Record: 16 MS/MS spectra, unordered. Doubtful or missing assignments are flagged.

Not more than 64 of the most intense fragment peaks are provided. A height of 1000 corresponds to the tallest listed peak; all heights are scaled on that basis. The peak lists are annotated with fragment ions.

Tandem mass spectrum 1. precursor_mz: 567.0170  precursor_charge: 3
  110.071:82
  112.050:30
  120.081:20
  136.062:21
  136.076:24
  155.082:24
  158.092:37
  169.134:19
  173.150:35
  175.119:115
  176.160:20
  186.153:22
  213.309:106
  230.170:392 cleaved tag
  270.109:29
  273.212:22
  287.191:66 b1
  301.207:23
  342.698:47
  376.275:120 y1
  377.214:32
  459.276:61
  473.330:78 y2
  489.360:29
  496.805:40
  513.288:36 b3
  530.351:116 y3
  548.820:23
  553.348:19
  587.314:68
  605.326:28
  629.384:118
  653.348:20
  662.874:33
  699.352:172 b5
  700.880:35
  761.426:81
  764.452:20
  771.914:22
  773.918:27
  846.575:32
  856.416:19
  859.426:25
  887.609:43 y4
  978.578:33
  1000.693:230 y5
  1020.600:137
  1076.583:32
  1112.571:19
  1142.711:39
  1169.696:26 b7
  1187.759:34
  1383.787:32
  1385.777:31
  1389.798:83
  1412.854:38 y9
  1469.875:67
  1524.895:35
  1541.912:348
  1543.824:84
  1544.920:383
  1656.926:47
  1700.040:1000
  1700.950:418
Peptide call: (tmt)-GPEADIK(tmt)GPK(tmt) (0.99)
Modifications: a TMT 6/10/11-plex tag on the N-terminus, a TMT 6/10/11-plex tag on K7 and a TMT 6/10/11-plex tag on K10 | Molecular formula: C68[13C]12H134N15[15N]3O21 | Monoisotopic mass: 1698.0285 Da | Matched intensity: 24% | Organism: Homo sapiens

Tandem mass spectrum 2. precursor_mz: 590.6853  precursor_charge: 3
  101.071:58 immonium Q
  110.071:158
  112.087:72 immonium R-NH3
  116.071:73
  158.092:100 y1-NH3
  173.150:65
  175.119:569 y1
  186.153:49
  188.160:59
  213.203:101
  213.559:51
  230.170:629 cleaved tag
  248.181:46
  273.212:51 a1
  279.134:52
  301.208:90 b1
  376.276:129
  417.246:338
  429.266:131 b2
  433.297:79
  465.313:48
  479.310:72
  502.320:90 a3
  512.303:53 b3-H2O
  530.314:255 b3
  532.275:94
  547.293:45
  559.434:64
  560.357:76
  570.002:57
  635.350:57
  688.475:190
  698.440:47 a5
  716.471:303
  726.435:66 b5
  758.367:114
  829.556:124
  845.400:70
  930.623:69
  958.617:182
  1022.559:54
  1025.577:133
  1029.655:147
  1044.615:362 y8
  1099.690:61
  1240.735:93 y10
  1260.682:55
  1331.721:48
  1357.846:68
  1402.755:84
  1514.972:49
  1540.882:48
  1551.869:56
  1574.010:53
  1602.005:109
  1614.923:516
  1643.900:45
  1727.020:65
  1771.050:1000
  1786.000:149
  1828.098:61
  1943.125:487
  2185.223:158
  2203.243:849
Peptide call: (tmt)-AQTPVPGK(tmt)GPFGR (0.90)
Modifications: a TMT 6/10/11-plex tag on the N-terminus and a TMT 6/10/11-plex tag on K8 | Molecular formula: C75[13C]8H134N20[15N]2O20 | Monoisotopic mass: 1769.0354 Da | Matched intensity: 27% | Organism: Homo sapiens

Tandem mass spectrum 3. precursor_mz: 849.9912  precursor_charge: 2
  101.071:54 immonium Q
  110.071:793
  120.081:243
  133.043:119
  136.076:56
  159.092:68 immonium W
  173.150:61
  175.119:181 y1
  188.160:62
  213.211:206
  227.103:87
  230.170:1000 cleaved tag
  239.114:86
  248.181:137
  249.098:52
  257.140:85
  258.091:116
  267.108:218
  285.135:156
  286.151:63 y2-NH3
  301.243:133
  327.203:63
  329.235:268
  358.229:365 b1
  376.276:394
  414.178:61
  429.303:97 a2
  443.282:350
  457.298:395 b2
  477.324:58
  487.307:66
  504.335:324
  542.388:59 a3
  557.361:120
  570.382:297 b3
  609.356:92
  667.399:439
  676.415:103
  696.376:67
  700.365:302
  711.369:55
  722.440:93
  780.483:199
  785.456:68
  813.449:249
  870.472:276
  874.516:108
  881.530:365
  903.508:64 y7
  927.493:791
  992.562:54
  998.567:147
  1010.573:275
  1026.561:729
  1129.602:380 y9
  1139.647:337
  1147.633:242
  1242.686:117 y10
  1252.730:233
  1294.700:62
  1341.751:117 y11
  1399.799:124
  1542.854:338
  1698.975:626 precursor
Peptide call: (tmt)-QVIPETLLSWQR (0.90)
Modifications: a TMT 6/10/11-plex tag on the N-terminus | Molecular formula: C75[13C]4H128N19[15N]O21 | Monoisotopic mass: 1697.9667 Da | Matched intensity: 28% | Organism: Homo sapiens

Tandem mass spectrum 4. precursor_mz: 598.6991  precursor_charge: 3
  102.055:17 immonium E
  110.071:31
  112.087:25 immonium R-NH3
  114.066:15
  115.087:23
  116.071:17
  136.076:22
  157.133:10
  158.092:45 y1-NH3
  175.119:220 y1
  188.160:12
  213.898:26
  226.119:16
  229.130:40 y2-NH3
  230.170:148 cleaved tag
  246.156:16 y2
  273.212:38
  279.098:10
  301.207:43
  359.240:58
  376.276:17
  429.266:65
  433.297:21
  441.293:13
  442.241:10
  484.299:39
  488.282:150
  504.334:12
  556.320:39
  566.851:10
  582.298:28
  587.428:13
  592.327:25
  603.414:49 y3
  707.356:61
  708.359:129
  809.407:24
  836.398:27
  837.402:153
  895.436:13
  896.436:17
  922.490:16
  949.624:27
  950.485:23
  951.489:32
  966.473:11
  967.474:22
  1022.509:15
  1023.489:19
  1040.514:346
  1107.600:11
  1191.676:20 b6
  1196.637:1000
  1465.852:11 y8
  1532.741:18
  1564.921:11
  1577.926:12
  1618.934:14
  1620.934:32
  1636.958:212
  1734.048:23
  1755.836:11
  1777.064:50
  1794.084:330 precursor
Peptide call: (tmt)-VK(tmt)ENFDK(tmt)AR (0.90)
Modifications: a TMT 6/10/11-plex tag on the N-terminus, a TMT 6/10/11-plex tag on K2 and a TMT 6/10/11-plex tag on K7 | Molecular formula: C72[13C]12H139N18[15N]3O21 | Monoisotopic mass: 1793.0768 Da | Matched intensity: 23% | Organism: Homo sapiens

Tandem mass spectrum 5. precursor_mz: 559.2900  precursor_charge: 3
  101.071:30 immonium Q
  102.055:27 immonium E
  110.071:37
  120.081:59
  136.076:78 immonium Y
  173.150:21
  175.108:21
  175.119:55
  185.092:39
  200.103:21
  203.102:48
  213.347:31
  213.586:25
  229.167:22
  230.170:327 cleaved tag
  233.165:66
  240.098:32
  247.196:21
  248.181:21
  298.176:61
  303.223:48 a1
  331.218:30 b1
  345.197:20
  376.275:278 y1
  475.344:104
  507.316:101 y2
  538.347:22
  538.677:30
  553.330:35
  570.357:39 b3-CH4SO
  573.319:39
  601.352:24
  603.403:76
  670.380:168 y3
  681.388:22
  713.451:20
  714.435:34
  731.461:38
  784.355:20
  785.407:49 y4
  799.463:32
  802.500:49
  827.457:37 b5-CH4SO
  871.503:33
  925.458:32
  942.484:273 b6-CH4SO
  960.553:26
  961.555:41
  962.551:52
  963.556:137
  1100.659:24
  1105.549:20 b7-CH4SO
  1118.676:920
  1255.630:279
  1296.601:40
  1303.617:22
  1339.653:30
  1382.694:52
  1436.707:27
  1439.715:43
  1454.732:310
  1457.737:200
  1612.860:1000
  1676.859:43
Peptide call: (tmt)-TM(ox)RQEDYMK(tmt) (0.90)
Modifications: a TMT 6/10/11-plex tag on the N-terminus, oxidation on M2 and a TMT 6/10/11-plex tag on K9 | Molecular formula: C65[13C]8H120N16[15N]2O22S2 | Monoisotopic mass: 1674.8475 Da | Matched intensity: 25% | Organism: Homo sapiens

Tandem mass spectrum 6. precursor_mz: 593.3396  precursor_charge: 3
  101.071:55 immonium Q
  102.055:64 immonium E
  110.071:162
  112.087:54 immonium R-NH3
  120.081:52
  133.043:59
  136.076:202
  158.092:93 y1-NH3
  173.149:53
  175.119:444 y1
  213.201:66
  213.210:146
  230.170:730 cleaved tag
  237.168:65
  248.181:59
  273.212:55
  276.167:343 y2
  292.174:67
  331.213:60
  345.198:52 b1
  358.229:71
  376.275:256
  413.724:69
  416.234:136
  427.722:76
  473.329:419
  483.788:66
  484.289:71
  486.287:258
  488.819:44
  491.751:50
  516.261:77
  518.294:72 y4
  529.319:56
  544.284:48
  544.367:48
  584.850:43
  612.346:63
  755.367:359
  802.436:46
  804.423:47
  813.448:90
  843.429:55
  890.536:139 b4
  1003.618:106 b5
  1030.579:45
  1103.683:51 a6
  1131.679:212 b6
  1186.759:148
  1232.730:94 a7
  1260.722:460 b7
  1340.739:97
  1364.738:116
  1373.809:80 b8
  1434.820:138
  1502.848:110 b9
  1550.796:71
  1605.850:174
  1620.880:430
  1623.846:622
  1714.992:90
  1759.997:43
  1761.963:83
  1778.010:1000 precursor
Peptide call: (tmt)-DK(tmt)STLQEIETR (0.99)
Modifications: a TMT 6/10/11-plex tag on the N-terminus and a TMT 6/10/11-plex tag on K2 | Molecular formula: C70[13C]8H134N18[15N]2O26 | Monoisotopic mass: 1776.9987 Da | Matched intensity: 43% | Organism: Homo sapiens

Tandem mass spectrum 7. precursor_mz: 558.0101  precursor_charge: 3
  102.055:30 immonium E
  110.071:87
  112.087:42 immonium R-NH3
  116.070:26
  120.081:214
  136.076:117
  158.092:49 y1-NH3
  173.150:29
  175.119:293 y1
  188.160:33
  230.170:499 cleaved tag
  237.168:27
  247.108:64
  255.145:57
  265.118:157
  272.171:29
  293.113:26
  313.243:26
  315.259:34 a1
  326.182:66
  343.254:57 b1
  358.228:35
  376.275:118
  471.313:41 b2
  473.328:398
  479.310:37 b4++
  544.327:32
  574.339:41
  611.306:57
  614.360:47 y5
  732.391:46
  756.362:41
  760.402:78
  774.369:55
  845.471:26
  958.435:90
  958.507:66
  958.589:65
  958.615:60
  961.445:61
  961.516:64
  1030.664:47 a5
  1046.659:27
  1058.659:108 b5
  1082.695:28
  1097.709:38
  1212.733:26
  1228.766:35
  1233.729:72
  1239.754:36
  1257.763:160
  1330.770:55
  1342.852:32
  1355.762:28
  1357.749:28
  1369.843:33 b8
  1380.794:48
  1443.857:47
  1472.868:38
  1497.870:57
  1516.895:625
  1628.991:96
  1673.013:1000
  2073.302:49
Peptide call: (tmt)-IQK(tmt)ETPTLQR (0.90)
Modifications: a TMT 6/10/11-plex tag on the N-terminus and a TMT 6/10/11-plex tag on K3 | Molecular formula: C68[13C]8H132N18[15N]2O21 | Monoisotopic mass: 1671.0085 Da | Matched intensity: 21% | Organism: Homo sapiens

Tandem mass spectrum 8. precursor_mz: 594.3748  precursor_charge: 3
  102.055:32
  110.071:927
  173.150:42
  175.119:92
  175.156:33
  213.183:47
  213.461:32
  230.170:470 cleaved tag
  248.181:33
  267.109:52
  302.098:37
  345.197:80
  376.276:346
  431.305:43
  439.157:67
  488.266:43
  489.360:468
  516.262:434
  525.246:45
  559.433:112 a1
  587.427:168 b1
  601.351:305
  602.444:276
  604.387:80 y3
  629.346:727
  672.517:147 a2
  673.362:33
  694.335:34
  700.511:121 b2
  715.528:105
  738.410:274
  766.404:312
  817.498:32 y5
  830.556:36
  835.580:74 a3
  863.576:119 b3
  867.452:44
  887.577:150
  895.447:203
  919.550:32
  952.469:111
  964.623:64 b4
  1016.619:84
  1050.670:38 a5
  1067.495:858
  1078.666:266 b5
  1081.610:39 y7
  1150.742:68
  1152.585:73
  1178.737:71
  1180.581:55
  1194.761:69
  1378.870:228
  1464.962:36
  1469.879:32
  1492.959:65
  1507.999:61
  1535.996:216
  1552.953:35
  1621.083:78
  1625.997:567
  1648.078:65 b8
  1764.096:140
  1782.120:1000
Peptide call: (tmt)-K(tmt)IYTNVK(tmt)ID (0.90)
Modifications: a TMT 6/10/11-plex tag on the N-terminus, a TMT 6/10/11-plex tag on K1 and a TMT 6/10/11-plex tag on K7 | Molecular formula: C74[13C]12H144N15[15N]3O21 | Monoisotopic mass: 1780.1067 Da | Matched intensity: 16% | Organism: Homo sapiens

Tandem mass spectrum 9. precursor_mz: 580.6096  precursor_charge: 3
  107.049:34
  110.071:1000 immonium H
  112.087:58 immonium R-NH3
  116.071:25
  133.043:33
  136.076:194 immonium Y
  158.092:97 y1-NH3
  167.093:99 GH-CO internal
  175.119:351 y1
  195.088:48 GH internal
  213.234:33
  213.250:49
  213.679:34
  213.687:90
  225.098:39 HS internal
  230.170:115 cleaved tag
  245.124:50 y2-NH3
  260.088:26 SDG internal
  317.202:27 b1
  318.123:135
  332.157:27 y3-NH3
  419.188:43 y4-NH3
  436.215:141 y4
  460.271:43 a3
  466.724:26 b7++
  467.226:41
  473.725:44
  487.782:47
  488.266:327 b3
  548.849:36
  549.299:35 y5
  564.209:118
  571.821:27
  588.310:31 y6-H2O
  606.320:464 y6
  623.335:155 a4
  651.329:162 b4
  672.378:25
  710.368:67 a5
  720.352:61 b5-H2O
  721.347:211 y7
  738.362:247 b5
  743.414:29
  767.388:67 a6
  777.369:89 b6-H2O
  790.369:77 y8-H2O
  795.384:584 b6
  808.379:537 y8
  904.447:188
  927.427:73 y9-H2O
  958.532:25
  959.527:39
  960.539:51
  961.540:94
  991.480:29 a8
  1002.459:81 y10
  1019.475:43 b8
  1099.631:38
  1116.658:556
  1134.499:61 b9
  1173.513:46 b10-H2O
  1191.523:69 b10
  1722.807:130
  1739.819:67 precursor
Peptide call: (tmt)-SGNYSGHSDGISSSR (0.99)
Modifications: a TMT 6/10/11-plex tag on the N-terminus | Molecular formula: C67[13C]4H111N22[15N]O28 | Monoisotopic mass: 1738.8073 Da | Matched intensity: 76% | Organism: Homo sapiens

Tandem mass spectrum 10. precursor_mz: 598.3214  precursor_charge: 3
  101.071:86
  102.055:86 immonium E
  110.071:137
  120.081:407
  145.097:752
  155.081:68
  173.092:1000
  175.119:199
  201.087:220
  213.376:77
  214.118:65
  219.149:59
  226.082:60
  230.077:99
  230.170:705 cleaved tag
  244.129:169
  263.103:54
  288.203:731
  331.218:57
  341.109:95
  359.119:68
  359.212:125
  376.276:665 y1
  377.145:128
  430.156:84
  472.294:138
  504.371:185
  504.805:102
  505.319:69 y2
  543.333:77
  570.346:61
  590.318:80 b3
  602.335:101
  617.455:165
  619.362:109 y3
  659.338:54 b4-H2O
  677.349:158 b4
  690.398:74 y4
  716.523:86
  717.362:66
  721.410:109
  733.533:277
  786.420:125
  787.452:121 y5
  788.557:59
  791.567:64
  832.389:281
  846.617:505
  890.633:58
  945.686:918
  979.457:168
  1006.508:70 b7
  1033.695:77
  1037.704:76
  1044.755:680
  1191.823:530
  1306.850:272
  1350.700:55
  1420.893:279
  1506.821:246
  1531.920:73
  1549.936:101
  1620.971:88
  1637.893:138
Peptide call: (tmt)-SLC(cam)SITDPANEK(tmt) (0.90)
Modifications: a TMT 6/10/11-plex tag on the N-terminus, carbamidomethylation on C3 and a TMT 6/10/11-plex tag on K12 | Molecular formula: C70[13C]8H131N17[15N]2O26S | Monoisotopic mass: 1791.9442 Da | Matched intensity: 17% | Organism: Homo sapiens

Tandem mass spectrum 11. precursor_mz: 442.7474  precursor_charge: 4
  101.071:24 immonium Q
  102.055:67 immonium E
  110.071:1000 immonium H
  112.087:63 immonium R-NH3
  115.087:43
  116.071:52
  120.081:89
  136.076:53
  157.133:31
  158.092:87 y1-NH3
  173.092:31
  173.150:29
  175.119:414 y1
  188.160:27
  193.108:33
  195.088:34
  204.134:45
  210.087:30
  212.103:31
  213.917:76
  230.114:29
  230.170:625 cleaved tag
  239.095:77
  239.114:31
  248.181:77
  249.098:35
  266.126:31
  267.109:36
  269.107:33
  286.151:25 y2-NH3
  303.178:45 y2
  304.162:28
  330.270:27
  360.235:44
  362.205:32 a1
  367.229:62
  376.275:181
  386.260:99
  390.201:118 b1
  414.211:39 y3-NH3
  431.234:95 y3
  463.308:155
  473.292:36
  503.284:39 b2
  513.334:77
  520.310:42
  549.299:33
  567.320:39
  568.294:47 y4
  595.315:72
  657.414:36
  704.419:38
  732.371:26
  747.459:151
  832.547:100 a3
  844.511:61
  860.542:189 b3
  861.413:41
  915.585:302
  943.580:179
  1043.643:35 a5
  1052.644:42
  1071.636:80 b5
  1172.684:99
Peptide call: (tmt)-C(cam)IK(tmt)PNEHQQR (0.99)
Modifications: a TMT 6/10/11-plex tag on the N-terminus, carbamidomethylation on C1 and a TMT 6/10/11-plex tag on K3 | Molecular formula: C69[13C]8H128N22[15N]2O21S | Monoisotopic mass: 1766.9616 Da | Matched intensity: 53% | Organism: Homo sapiens

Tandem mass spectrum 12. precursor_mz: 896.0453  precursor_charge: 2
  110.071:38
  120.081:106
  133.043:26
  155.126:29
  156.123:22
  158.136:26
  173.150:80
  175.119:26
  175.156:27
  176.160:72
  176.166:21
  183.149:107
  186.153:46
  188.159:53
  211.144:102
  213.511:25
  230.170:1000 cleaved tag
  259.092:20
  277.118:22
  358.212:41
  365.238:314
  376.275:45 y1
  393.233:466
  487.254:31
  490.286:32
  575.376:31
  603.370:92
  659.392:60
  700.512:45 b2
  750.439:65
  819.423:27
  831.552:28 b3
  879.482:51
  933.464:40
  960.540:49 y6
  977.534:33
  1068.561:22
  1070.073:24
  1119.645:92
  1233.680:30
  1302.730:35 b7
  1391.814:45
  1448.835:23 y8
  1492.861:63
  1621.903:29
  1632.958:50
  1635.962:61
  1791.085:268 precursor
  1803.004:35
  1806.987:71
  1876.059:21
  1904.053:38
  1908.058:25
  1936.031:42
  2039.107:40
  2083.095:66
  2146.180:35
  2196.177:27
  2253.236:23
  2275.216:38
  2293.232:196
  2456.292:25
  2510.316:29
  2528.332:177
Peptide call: (tmt)-LK(tmt)MPEMNIK(tmt) (0.90)
Modifications: a TMT 6/10/11-plex tag on the N-terminus, a TMT 6/10/11-plex tag on K2 and a TMT 6/10/11-plex tag on K9 | Molecular formula: C72[13C]12H146N15[15N]3O19S2 | Monoisotopic mass: 1790.0767 Da | Matched intensity: 30% | Organism: Homo sapiens

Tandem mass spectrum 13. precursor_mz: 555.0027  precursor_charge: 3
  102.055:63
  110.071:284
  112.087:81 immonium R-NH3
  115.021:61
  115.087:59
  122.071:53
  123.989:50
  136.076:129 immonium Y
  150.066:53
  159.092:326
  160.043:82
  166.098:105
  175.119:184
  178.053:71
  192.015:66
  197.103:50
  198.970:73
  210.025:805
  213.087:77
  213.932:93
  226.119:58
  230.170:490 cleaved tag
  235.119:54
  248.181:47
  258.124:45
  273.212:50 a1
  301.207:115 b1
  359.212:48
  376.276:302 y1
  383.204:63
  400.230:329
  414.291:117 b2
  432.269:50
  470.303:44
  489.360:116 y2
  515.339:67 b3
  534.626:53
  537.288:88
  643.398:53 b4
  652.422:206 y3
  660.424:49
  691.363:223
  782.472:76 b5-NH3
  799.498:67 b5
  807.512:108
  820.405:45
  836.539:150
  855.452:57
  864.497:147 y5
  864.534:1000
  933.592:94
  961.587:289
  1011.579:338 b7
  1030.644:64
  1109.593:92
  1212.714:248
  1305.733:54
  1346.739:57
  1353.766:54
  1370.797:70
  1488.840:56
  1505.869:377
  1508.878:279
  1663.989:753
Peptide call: (tmt)-ALTQRPDYIK(tmt) (0.99)
Modifications: a TMT 6/10/11-plex tag on the N-terminus and a TMT 6/10/11-plex tag on K10 | Molecular formula: C70[13C]8H129N17[15N]2O20 | Monoisotopic mass: 1661.9870 Da | Matched intensity: 24% | Organism: Homo sapiens

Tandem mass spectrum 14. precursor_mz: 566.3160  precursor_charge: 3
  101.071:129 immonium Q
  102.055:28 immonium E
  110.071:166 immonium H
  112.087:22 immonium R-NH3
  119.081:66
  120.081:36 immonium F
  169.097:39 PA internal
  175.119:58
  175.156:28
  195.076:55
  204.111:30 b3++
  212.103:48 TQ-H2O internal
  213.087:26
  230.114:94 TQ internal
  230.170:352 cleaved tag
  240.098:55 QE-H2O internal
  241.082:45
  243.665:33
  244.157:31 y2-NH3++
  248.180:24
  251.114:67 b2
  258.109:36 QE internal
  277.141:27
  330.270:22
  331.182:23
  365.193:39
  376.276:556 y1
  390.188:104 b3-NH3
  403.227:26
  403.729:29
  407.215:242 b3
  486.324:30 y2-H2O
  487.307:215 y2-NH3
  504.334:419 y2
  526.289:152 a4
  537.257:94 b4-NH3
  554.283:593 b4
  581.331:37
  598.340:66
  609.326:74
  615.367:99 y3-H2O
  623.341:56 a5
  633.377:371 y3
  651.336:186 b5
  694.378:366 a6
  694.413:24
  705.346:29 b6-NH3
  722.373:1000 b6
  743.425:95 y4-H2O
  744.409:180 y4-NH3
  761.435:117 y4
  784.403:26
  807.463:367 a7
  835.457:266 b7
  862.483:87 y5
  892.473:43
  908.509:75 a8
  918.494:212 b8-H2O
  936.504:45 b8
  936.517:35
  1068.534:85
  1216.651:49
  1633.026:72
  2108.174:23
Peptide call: (ac)-AHRFPALTQEQK(tmt) (0.99)
Modifications: acetylation on the N-terminus and a TMT 6/10/11-plex tag on K12 | Molecular formula: C73[13C]4H122N21[15N]O21 | Monoisotopic mass: 1695.9259 Da | Matched intensity: 87% | Organism: Homo sapiens

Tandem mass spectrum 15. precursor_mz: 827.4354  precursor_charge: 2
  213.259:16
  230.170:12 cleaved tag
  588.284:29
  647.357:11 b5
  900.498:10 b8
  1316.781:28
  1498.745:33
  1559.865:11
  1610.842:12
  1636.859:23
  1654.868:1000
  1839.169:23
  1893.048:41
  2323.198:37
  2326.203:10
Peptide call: (tmt)-GATTSPGVYELSSR (0.60); alternatively another sequence or form (0.40)

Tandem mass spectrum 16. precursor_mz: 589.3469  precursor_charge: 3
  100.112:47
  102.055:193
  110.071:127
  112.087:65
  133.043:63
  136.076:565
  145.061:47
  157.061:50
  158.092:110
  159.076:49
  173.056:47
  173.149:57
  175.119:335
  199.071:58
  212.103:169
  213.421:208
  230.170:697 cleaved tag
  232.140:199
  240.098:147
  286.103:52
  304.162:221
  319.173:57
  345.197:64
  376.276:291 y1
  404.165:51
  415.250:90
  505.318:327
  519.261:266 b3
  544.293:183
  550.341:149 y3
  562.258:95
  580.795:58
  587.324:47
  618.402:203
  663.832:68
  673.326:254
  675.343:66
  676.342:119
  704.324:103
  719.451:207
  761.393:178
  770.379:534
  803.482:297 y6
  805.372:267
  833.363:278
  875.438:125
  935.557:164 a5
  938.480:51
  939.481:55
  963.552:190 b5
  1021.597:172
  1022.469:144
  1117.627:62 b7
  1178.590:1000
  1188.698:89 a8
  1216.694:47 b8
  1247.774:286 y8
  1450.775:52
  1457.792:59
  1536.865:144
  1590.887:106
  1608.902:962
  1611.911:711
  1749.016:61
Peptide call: (tmt)-SSDSK(tmt)PGVSSK(tmt) (0.90)
Modifications: a TMT 6/10/11-plex tag on the N-terminus, a TMT 6/10/11-plex tag on K5 and a TMT 6/10/11-plex tag on K11 | Molecular formula: C67[13C]12H135N16[15N]3O25 | Monoisotopic mass: 1765.0190 Da | Matched intensity: 21% | Organism: Homo sapiens

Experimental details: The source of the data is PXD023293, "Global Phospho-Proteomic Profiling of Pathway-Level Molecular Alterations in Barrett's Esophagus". The specimen is from Homo sapiens. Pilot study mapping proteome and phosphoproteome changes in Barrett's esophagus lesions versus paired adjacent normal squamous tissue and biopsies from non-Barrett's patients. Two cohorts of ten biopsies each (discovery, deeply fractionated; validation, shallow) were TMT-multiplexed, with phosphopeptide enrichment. Digest: trypsin. The instrument used was Q Exactive HF-X. Fragment m/z values are singly charged equivalents where a charge could be assigned, and as recorded otherwise.